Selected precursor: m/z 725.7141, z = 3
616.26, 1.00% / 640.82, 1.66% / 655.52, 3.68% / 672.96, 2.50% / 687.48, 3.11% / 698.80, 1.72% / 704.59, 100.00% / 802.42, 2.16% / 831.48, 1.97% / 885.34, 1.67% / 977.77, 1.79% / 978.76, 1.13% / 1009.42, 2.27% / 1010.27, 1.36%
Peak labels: nothing assigned
Candidate peptides: unidentified
Measured neutral mass: 2174.120 Da

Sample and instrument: Species: Homo sapiens. The sample: material: cell line lysate. The digesting enzyme was trypsin. MS2 spectra: CID, acquired on Orbitrap Fusion. Fragment tolerance: 0.5 m/z.